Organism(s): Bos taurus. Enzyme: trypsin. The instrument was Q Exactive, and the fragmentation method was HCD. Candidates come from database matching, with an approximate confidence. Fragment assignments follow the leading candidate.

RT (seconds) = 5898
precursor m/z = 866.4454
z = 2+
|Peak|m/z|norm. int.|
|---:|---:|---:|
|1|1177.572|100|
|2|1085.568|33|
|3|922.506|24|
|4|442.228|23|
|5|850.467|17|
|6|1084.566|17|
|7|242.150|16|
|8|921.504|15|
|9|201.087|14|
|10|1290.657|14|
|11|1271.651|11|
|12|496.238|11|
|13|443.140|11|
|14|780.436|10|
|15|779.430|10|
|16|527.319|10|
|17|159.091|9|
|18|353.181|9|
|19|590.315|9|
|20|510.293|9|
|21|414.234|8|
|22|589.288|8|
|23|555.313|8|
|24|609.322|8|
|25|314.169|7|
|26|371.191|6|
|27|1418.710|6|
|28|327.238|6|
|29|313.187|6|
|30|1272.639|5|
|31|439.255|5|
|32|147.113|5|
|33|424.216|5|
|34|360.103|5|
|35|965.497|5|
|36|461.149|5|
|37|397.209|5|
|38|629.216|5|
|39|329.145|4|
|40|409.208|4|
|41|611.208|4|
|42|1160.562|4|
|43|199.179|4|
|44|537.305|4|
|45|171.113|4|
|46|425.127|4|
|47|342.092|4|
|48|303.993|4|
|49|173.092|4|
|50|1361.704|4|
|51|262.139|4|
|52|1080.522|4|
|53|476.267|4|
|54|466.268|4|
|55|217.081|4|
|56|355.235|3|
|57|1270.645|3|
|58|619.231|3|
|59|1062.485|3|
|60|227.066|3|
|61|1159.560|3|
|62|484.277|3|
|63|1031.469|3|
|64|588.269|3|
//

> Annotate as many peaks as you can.
m/z 1177.572: y10
m/z 442.228: b5
m/z 850.467: y7
m/z 242.150: int(LGA)
m/z 201.087: b2
m/z 1290.657: y11
m/z 527.319: a6
m/z 353.181: b4-H2O
m/z 590.315: y5
m/z 414.234: a5
m/z 589.288: y10(2+)
m/z 555.313: b6
m/z 314.169: b3
m/z 371.191: b4
m/z 1418.710: y13
m/z 1272.639: y11-H2O
m/z 147.113: y1
m/z 424.216: b5-H2O
m/z 965.497: y8
m/z 397.209: int(ALPD)
m/z 1160.562: y10-H2O isotope
m/z 537.305: b6-H2O
m/z 171.113: int(LG)
m/z 173.092: a2
m/z 1361.704: y12
m/z 1080.522: y9
m/z 476.267: y4
m/z 355.235: int(LGAL)
m/z 1159.560: y10-H2O
m/z 588.269: int(PDDFI)

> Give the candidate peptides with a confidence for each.
AELGALPDDFINSLEK
Confidence in the match: 99%
Likely co-fragmented peptide: EDDTWYAAGILSFDK (2+), giving y2 262.139, b3 360.103, y3 409.208, b4 461.149, y4 496.238, y5 609.322, y7 779.430, y9 921.504, y10 1084.566, y11 1270.645